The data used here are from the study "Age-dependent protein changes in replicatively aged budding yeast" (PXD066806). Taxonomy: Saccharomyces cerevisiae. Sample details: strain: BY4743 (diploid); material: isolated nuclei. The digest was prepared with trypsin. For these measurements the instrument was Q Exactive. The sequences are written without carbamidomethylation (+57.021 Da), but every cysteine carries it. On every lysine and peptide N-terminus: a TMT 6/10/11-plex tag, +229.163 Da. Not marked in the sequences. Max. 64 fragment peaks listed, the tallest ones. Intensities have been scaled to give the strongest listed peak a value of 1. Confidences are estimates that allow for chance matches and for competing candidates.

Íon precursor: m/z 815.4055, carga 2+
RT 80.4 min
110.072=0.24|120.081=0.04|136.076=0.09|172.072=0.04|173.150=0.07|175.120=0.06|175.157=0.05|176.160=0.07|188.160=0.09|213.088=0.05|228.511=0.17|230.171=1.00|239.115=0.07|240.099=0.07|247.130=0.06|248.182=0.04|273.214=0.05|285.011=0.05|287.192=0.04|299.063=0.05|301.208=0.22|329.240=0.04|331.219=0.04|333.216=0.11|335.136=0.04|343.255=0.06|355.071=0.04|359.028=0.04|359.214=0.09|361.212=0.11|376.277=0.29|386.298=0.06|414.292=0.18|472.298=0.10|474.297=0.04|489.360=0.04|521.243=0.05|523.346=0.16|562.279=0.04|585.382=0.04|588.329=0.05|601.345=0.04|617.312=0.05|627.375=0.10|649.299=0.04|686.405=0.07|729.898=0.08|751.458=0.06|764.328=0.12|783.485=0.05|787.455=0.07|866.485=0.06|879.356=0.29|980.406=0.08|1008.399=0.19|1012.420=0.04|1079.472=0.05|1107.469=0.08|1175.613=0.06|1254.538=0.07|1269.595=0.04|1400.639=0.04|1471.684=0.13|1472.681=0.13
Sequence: MCQDDEVFK
How sure: firm
Close rivals: -
Modified residues: only the fixed ones
Calculated monoisotopic mass: 1628.7944 Da
Explained intensity: 46%
Backbone bonds with an ion: 8 of 8
Protein match: Exportin-1 (CRM1, P30822)
Taxon: Saccharomyces cerevisiae
Residues the ladder does not order: none
Annotated peaks: 376.277 [y1] | 523.346 [y2] | 751.458 [y4] | 866.485 [y5] | 1269.595 [y8] | 361.212 [b1] | 521.243 [b2] | 649.299 [b3] | 764.328 [b4] | 879.356 [b5] | 1008.399 [b6] | 1107.469 [b7] | 1254.538 [b8] | 333.216 [a1] | 980.406 [a6] | 1079.472 [a7] | 120.081 [immonium F] | 230.171 [whole tag]